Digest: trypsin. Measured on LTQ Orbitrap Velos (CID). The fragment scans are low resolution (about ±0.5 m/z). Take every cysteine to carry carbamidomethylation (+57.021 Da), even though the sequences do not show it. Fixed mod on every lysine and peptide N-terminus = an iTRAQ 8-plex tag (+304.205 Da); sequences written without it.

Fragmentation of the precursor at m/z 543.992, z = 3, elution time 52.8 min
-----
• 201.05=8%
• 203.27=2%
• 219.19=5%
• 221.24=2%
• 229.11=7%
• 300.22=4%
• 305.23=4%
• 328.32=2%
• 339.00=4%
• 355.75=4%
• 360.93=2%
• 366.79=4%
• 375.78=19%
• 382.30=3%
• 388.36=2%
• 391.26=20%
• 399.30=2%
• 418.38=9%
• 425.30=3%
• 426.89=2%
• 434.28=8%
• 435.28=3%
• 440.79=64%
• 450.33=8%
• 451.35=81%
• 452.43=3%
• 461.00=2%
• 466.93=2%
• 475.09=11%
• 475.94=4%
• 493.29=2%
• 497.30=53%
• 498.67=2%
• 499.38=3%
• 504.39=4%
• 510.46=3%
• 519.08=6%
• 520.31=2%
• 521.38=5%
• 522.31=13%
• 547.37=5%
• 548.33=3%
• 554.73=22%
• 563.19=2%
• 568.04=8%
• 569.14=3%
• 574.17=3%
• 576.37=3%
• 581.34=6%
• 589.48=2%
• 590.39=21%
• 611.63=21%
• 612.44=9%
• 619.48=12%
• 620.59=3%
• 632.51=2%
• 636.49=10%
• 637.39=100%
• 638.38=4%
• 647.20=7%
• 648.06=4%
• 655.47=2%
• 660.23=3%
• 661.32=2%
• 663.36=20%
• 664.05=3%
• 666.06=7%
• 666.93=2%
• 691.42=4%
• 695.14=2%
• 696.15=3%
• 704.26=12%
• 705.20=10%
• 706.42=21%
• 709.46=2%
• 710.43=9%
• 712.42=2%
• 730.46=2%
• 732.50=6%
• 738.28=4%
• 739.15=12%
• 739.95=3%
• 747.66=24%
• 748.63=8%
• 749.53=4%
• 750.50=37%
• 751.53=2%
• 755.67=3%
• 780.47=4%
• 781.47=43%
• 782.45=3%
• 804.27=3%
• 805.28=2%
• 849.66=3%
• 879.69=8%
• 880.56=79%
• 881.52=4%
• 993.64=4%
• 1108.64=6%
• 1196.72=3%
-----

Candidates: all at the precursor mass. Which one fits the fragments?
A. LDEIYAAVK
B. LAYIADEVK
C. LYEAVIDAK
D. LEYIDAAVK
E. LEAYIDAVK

C. Matched b and y ion counts: 2 for A, 2 for B, 15 for C, 5 for D and 6 for E.

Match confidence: 99%
Peak labels:
375.78,y4++
391.26,b4++
418.38,b1
425.30,y5++
434.28,y1-NH3
440.79,b5++
451.35,y1
452.43,y1 isotope
497.30,b6++
504.39,y2-H2O
522.31,y2
554.73,b7++
581.34,b2
590.39,b8++
619.48,y3-H2O
620.59,y3-H2O isotope
637.39,y3
638.38,y3 isotope
710.43,b3
732.50,y4-H2O
750.50,y4
751.53,y4 isotope
781.47,b4
782.45,b4 isotope
849.66,y5
880.56,b5
881.52,b5 isotope
993.64,b6
1108.64,b7